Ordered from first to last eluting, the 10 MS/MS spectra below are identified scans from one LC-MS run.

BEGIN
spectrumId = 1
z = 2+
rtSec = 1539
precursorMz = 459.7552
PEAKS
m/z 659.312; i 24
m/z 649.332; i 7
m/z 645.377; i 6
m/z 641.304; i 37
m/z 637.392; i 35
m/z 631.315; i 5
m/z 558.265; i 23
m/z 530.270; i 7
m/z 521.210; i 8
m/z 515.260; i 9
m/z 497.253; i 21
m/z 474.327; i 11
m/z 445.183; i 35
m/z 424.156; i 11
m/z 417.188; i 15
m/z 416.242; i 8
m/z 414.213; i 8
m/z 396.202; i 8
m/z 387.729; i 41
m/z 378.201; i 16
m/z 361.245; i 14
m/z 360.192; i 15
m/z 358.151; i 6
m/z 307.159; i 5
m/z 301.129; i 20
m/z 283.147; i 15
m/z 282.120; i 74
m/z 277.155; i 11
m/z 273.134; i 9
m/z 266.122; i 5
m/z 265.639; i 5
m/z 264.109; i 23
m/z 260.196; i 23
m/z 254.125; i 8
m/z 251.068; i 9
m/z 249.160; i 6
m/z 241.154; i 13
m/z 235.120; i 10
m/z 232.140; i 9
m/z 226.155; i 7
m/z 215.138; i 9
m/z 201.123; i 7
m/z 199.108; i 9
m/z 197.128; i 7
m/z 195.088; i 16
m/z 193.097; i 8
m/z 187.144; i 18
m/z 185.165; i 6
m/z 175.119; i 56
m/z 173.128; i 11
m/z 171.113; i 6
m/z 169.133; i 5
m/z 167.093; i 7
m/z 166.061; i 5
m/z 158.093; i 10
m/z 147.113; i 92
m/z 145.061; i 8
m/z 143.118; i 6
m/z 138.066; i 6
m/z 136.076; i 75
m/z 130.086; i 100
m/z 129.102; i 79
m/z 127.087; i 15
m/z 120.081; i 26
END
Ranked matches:
#1 SGHYLTIK	99%
Peak assignments: y1-H2O at 129.102 | y1-NH3 at 130.086 | imm Y at 136.076 | b2 at 145.061 | y1 at 147.113 | internal GH-CO at 167.093 | internal LT-CO at 187.144 | internal GH at 195.088 | internal LT-H2O at 197.128 | internal LT at 215.138 | internal YL-CO at 249.160 | a3 at 254.125 | y2 at 260.196 | b3-H2O at 264.109 | internal HY-CO at 273.134 | internal YL at 277.155 | b3 at 282.120 | internal HY at 301.129 | internal GHY at 358.151 | internal YLT-H2O at 360.192 | y3 at 361.245 | internal YLT at 378.201 | y6^2 at 387.729 | internal HYL at 414.213 | y7^2 at 416.242 | a4 at 417.188 | b4 at 445.183 | y4 at 474.327 | internal HYLT at 515.260 | a5 at 530.270 | b5 at 558.265 | a6 at 631.315 | y5 at 637.392 | b6-H2O at 641.304 | b6 at 659.312

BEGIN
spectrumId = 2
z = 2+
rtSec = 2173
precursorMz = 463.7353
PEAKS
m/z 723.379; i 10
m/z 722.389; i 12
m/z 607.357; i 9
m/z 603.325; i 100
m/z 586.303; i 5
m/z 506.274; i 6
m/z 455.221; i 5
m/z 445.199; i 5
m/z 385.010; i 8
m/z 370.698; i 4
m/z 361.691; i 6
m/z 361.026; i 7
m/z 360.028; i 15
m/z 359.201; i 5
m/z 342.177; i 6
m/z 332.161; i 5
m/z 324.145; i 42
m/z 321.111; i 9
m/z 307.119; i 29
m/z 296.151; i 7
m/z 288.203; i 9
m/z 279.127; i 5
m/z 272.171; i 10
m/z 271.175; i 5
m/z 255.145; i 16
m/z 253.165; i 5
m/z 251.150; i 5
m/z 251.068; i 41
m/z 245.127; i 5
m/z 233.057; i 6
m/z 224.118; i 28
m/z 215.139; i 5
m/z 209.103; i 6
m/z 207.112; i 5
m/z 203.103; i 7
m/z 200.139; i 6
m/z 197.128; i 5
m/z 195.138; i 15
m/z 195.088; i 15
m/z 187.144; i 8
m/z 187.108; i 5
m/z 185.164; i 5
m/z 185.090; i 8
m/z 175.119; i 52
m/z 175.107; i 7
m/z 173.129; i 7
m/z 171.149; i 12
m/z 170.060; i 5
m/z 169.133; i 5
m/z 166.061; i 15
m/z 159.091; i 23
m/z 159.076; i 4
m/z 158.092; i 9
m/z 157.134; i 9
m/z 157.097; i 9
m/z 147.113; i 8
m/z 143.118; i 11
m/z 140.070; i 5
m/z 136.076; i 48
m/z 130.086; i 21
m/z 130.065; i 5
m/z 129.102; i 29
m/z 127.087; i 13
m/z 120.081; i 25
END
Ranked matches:
#1 WHPFSPR	99%
Peak assignments: imm F at 120.081 | y1-NH3 at 158.092 | imm W at 159.091 | y1 at 175.119 | y4-NH3^2 at 245.127 | y2-NH3 at 255.145 | y2 at 272.171 | a2 at 296.151 | b2 at 324.145 | internal PFS at 332.161 | y3-NH3 at 342.177 | y3 at 359.201 | y6-H2O^2 at 361.691 | y6^2 at 370.698 | p-NH3^2 at 455.221 | y4 at 506.274 | y5-NH3 at 586.303 | y5 at 603.325

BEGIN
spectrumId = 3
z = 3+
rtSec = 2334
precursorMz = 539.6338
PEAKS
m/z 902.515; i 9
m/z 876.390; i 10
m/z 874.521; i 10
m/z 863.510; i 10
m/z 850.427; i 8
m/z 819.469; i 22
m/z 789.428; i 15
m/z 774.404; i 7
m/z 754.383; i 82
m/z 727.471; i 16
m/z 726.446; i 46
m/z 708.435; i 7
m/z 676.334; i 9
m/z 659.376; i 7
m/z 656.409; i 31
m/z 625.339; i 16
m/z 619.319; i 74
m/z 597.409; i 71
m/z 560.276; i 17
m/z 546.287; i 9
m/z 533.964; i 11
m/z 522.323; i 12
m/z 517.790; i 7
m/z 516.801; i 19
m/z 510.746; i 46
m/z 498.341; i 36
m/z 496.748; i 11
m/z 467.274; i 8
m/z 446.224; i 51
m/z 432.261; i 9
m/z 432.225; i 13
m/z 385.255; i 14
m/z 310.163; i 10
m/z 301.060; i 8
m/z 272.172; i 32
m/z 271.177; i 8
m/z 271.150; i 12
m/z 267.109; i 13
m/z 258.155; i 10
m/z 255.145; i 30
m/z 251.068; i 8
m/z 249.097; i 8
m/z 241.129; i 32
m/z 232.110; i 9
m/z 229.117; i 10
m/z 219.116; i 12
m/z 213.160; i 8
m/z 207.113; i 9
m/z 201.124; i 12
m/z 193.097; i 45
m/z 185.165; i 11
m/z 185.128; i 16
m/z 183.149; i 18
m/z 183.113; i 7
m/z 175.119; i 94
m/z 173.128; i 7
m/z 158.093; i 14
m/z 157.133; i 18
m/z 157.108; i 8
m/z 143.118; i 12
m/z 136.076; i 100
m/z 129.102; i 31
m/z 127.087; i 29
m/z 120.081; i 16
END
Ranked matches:
#1 RNPVTGEHEVLLPR	99%
Peak assignments: y1-H2O at 157.108 | y1-NH3 at 158.093 | internal VT-CO at 173.128 | y1 at 175.119 | internal VT-H2O at 183.113 | internal VL-CO at 185.165 | internal VT at 201.124 | internal VL at 213.160 | internal EV at 229.117 | internal EH-H2O at 249.097 | y2-NH3 at 255.145 | internal EH at 267.109 | b2 at 271.150 | y2 at 272.172 | y3 at 385.255 | y7^2 at 432.261 | b8^2 at 446.224 | b4 at 467.274 | y4 at 498.341 | b9^2 at 510.746 | p-NH3^3 at 533.964 | b10^2 at 560.276 | y5 at 597.409 | b6 at 625.339 | y6-H2O at 708.435 | y6 at 726.446 | b7 at 754.383 | y7 at 863.510

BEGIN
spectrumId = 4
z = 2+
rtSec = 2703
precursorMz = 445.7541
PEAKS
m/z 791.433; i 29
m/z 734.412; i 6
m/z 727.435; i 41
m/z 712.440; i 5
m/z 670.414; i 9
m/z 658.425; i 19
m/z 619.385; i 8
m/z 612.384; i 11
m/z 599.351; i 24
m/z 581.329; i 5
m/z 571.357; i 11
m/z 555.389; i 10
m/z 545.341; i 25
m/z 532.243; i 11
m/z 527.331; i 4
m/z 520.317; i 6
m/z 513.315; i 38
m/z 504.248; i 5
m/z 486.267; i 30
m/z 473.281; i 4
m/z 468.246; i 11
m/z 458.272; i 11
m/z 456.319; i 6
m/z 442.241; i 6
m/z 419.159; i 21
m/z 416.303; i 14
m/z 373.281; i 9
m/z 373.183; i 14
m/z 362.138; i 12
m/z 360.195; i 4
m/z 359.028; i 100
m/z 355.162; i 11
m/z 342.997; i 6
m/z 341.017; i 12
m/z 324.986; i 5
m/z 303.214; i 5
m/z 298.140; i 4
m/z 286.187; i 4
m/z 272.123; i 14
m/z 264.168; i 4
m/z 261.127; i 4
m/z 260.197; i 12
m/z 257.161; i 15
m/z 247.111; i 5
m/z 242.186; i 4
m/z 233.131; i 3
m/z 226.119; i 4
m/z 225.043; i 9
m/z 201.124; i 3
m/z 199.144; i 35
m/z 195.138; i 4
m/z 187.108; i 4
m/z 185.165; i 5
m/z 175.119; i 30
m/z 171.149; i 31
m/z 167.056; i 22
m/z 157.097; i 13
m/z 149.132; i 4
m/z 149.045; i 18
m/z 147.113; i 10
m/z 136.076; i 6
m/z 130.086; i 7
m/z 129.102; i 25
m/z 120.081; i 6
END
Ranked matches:
#1 VGDVM[+15.9949]ILK	99%
Peak assignments: a2 at 129.102 | y1-NH3 at 130.086 | y1 at 147.113 | b2 at 157.097 | y2-H2O at 242.186 | y2 at 260.197 | b3 at 272.123 | y3 at 373.281 | y4-CH4SO at 456.319 | y4 at 520.317 | y5-CH4SO at 555.389 | y5 at 619.385 | y6-CH4SO at 670.414 | y7-CH4SO at 727.435 | y6 at 734.412 | y7 at 791.433

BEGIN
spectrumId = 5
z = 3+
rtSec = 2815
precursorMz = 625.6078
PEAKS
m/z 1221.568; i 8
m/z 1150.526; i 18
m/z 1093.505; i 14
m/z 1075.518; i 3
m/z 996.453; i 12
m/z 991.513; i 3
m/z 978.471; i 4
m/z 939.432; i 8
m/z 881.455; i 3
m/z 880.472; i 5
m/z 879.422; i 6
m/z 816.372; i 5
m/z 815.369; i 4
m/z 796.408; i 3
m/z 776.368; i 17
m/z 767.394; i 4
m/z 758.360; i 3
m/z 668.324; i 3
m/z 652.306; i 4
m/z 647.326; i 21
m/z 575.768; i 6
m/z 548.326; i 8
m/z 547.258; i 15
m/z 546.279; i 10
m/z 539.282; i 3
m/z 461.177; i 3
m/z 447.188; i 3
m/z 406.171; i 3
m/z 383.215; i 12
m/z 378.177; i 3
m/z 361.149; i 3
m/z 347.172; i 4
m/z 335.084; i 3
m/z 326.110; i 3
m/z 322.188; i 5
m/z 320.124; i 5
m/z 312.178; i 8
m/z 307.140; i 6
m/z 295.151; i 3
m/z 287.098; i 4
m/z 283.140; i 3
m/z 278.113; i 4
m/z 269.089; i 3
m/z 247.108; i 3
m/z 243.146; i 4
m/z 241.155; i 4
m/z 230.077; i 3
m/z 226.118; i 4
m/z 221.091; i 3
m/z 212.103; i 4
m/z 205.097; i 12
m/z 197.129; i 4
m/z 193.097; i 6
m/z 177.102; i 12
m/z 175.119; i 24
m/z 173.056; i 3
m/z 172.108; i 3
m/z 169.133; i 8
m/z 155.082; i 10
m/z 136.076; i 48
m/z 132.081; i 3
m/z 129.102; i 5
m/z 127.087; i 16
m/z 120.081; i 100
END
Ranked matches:
#1 FGDGGGYAGPGYETYAHR	99%
Peak assignments: imm F at 120.081 | internal GP-CO at 127.087 | imm Y at 136.076 | internal GP at 155.082 | internal GD at 173.056 | y1 at 175.119 | a2 at 177.102 | internal GY-CO at 193.097 | b2 at 205.097 | internal GPG at 212.103 | internal GY at 221.091 | internal AGP at 226.118 | internal GDG at 230.077 | internal GGY at 278.113 | internal AGPG at 283.140 | internal GDGG at 287.098 | y2-NH3 at 295.151 | y2 at 312.178 | b3 at 320.124 | y3 at 383.215 | internal PGYE at 447.188 | y4 at 546.279 | y9^2 at 547.258 | y10^2 at 575.768 | y5 at 647.326 | y6-H2O at 758.360 | y6 at 776.368 | y7 at 939.432 | y8 at 996.453 | y9 at 1093.505 | y10 at 1150.526 | y11 at 1221.568

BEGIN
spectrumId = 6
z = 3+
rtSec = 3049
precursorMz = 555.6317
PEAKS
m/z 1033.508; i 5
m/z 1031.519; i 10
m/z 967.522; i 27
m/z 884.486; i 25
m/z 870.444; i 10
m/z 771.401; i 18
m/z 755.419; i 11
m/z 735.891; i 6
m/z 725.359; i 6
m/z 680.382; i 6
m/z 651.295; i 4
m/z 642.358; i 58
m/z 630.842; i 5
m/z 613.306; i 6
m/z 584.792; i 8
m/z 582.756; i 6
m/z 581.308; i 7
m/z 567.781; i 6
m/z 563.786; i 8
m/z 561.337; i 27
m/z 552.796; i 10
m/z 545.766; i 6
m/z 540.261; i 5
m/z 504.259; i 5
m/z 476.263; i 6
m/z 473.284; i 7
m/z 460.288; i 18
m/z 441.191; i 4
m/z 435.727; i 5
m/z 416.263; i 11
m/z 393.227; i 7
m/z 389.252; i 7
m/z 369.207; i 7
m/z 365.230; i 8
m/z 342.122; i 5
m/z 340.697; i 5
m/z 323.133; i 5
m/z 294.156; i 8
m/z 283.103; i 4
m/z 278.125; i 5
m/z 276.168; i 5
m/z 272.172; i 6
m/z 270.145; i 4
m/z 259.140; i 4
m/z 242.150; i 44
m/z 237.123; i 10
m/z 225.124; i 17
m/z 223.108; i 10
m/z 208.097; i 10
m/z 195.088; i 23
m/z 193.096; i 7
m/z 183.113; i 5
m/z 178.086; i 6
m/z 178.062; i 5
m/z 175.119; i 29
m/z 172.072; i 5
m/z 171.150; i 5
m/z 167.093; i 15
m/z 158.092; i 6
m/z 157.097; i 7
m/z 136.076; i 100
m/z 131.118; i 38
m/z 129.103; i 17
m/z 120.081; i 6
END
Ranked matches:
#1 LQVVGHM[+15.9949]IEPEQLR	99%
Peak assignments: y1-NH3 at 158.092 | y1 at 175.119 | b2-NH3 at 225.124 | b2 at 242.150 | internal VGH at 294.156 | internal GHM[+15.9949] at 342.122 | internal VVGH at 393.227 | y3 at 416.263 | internal VGHM[+15.9949] at 441.191 | y9-CH4SO^2 at 552.796 | y10-CH4SO^2 at 581.308 | y9^2 at 584.792 | y10^2 at 613.306 | y5 at 642.358 | y6 at 771.401 | y7 at 884.486 | y8-CH4SO at 967.522 | y8 at 1031.519

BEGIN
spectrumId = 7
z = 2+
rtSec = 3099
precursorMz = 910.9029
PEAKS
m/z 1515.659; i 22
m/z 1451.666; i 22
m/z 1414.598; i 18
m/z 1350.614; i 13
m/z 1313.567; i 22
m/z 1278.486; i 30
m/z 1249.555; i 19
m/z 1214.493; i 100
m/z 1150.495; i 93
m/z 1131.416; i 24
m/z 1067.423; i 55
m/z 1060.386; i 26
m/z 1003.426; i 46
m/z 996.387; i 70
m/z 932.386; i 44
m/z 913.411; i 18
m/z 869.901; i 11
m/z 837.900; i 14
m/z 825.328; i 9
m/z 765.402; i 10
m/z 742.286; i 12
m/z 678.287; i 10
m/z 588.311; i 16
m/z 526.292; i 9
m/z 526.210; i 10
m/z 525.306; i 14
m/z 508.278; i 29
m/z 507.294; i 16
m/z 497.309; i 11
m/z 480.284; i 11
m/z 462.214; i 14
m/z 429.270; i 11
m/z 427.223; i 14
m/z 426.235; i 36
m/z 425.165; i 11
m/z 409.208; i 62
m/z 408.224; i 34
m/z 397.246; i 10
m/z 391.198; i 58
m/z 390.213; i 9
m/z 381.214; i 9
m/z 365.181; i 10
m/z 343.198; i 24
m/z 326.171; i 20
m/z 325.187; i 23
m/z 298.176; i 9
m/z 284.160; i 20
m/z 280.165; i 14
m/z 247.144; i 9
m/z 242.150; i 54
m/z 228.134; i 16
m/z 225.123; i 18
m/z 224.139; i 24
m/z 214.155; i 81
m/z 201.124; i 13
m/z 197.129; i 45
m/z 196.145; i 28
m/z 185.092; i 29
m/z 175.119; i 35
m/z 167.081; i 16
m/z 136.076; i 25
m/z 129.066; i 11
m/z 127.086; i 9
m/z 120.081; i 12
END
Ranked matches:
#1 QLTTVFAGNM[+15.9949]SETCM[+15.9949]R	90%
Peak assignments: imm F at 120.081 | y1 at 175.119 | a2 at 214.155 | b2-H2O at 224.139 | b2-NH3 at 225.123 | b2 at 242.150 | b3-H2O at 325.187 | b3-NH3 at 326.171 | b3 at 343.198 | y3 at 425.165 | b4-H2O at 426.235 | b4-NH3 at 427.223 | y4-CH4SO at 462.214 | b5-H2O at 525.306 | y4 at 526.210 | b5-NH3 at 526.292 | y6-CH4SO at 678.287 | y6 at 742.286 | y7-CH4SO at 825.328 | y9-CH4SO at 996.387 | y9 at 1060.386 | y10-CH4SO at 1067.423 | y10 at 1131.416 | y11-CH4SO at 1214.493 | y11 at 1278.486 | y12-CH4SO at 1313.567 | y14-CH4SO at 1515.659

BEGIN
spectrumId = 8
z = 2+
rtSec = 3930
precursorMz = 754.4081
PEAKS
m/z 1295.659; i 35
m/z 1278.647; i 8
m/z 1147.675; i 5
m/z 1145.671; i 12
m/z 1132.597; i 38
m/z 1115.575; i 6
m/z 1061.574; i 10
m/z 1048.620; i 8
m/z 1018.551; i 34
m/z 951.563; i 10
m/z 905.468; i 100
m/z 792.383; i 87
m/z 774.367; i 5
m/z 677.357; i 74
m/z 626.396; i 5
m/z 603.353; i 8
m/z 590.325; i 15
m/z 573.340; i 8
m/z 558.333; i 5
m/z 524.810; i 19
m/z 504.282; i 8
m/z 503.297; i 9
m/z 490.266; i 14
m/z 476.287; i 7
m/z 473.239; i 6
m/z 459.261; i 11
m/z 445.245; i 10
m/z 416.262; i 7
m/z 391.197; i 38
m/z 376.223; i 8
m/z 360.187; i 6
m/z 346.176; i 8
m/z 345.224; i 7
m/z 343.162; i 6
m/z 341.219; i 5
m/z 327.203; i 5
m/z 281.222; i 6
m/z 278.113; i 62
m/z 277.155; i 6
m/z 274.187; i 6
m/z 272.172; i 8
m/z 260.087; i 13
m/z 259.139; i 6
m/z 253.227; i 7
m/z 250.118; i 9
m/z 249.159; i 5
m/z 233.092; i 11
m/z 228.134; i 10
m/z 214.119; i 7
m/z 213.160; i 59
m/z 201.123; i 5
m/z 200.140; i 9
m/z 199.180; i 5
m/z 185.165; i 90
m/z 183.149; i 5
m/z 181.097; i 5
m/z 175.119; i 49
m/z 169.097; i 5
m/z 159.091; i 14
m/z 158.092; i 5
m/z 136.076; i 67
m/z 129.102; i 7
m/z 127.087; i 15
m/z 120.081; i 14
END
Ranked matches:
#1 VIYNLLDSSSAAVR	99%
Peak assignments: imm Y at 136.076 | y1-NH3 at 158.092 | y1 at 175.119 | a2 at 185.165 | internal NL-CO at 200.140 | b2 at 213.160 | internal NL at 228.134 | internal IY-CO at 249.159 | internal YN-CO at 250.118 | y2 at 274.187 | internal IY at 277.155 | internal YN at 278.113 | internal NLL at 341.219 | y3 at 345.224 | b3 at 376.223 | internal IYN at 391.197 | y4 at 416.262 | b4-NH3 at 473.239 | b4 at 490.266 | y5 at 503.297 | internal IYNL at 504.282 | y6 at 590.325 | b5 at 603.353 | y7 at 677.357 | y8-H2O at 774.367 | y8 at 792.383 | y9 at 905.468 | y10 at 1018.551 | y11-NH3 at 1115.575 | y11 at 1132.597 | y12 at 1295.659

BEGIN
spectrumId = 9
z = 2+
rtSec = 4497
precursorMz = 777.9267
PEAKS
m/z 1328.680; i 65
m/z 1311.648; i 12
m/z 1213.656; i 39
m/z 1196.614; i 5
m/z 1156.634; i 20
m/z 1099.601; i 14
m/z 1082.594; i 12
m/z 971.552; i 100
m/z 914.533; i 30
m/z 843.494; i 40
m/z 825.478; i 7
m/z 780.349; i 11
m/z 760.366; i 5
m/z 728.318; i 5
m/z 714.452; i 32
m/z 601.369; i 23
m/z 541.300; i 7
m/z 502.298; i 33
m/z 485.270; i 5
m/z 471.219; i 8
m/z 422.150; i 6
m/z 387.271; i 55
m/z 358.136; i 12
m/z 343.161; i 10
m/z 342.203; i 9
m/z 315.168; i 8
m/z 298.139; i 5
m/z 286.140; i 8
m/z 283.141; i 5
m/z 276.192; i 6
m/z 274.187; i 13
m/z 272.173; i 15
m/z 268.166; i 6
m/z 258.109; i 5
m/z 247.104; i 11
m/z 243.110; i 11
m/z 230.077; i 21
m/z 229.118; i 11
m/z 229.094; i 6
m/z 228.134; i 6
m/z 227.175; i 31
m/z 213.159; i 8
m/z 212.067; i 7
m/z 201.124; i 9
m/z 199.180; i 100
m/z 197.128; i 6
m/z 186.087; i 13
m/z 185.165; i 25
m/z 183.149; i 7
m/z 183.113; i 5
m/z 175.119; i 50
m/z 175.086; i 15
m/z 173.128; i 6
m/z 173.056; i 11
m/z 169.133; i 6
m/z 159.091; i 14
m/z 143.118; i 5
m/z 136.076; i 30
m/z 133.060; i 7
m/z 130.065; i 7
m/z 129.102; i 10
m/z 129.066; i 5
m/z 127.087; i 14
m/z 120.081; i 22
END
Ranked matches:
#1 LLDGGQGAELVDLVR	99%
Peak assignments: internal GA at 129.066 | internal DG at 173.056 | y1 at 175.119 | internal LV-CO at 185.165 | internal GQ at 186.087 | a2 at 199.180 | internal LD-CO at 201.124 | internal LV at 213.159 | b2 at 227.175 | internal LD at 229.118 | internal DGG at 230.077 | internal GGQ at 243.110 | internal GAE at 258.109 | y2 at 274.187 | internal LDG at 286.140 | b3 at 342.203 | internal LDGG at 343.161 | internal DGGQ at 358.136 | y3 at 387.271 | y4-NH3 at 485.270 | y4 at 502.298 | y10-H2O^2 at 541.300 | y5 at 601.369 | y6 at 714.452 | y7-H2O at 825.478 | y7 at 843.494 | y8 at 914.533 | y9 at 971.552 | y10-NH3 at 1082.594 | y10 at 1099.601 | y11 at 1156.634 | y12 at 1213.656 | y13-NH3 at 1311.648 | y13 at 1328.680

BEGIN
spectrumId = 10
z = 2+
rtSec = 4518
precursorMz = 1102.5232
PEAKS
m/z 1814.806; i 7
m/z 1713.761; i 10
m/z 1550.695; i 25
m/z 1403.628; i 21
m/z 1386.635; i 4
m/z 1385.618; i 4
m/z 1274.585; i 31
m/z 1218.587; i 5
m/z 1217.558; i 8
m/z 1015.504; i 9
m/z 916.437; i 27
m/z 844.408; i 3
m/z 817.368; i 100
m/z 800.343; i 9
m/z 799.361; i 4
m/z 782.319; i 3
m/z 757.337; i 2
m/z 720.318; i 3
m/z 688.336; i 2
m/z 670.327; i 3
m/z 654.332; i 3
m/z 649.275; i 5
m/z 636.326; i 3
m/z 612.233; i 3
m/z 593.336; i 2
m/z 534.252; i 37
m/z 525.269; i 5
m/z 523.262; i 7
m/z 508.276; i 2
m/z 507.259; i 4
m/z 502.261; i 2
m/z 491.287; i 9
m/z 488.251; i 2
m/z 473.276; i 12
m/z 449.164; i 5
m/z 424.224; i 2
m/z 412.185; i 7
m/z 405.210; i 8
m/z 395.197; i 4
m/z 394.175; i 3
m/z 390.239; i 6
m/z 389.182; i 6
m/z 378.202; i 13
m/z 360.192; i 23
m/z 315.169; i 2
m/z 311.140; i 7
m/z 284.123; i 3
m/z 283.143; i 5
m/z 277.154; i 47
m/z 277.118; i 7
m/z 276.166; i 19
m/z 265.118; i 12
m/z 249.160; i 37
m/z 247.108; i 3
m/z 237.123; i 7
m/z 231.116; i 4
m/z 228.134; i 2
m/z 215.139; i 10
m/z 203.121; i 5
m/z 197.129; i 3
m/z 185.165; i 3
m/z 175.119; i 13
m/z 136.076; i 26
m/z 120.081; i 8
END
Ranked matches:
#1 LYITYFEGDSVVPADEETR	99%
Peak assignments: imm F at 120.081 | imm Y at 136.076 | y1 at 175.119 | internal VP at 197.129 | internal IT at 215.139 | internal TY-CO at 237.123 | internal TY-H2O at 247.108 | a2 at 249.160 | internal TY at 265.118 | y2 at 276.166 | internal FE at 277.118 | b2 at 277.154 | internal YF-CO at 283.143 | internal PAD at 284.123 | internal YF at 311.140 | internal YIT-H2O at 360.192 | internal YIT at 378.202 | b3 at 390.239 | internal TYF-H2O at 394.175 | y3 at 405.210 | internal TYF at 412.185 | internal FEGD at 449.164 | b4-H2O at 473.276 | b4 at 491.287 | internal ITYF at 525.269 | y4 at 534.252 | y5 at 649.275 | y6 at 720.318 | y7-H2O at 799.361 | y7-NH3 at 800.343 | y7 at 817.368 | y8 at 916.437 | y9 at 1015.504 | y11 at 1217.558 | y12 at 1274.585 | y13-H2O at 1385.618 | y13 at 1403.628 | y14 at 1550.695 | y15 at 1713.761 | y16 at 1814.806

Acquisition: Proteins were subjected to digestion with trypsin.